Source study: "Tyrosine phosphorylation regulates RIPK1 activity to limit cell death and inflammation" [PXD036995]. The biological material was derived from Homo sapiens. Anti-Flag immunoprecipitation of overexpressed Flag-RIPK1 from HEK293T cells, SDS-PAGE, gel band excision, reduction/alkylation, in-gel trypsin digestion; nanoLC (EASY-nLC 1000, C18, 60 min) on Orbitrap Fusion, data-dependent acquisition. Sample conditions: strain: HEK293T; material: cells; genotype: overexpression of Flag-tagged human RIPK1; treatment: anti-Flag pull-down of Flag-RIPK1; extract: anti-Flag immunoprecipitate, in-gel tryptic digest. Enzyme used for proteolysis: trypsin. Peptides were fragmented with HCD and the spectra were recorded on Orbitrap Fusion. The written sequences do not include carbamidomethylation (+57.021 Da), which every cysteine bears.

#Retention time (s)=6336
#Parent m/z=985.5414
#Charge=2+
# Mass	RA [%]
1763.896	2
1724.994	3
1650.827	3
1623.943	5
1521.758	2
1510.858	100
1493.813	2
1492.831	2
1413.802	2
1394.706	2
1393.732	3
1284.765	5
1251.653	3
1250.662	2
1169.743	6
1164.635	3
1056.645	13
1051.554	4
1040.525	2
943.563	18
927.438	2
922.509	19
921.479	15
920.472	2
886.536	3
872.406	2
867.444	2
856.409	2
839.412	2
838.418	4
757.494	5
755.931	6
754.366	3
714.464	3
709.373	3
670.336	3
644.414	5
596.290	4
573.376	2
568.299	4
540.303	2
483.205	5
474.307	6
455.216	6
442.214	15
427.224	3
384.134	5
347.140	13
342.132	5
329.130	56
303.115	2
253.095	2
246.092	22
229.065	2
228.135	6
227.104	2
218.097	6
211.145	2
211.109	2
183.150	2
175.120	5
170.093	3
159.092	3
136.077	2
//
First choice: NMTIPEDILGEIAVSIVR, probability 99%
Theoretical neutral mass: 1969.0554 Da | Mass error: +6.5 ppm | Intensity explained: 71% | Cleavages seen: 14 of 17 | Protein match: Dual specificity mitogen-activated protein kinase kinase 3 (MAP2K3, P46734) | Location: 158-175 | Species: Homo sapiens | Order taken from the database: N1-M2, S15-V17
Marked peaks:
175.120  y1
474.307  y4
573.376  y5
644.414  y6
757.494  y7
886.536  y8
943.563  y9
1056.645  y10
1169.743  y11
1284.765  y12
1413.802  y13
1510.858  y14
755.931  y14²⁺
1623.943  y15
1724.994  y16
246.092  b2
347.140  b3
229.065  b2-NH3
329.130  b3-H2O
442.214  b4-H2O
218.097  a2
183.150  internal IP-CO
211.145  internal IP
227.104  internal PE
342.132  internal PED
455.216  internal IPED
568.299  internal PEDIL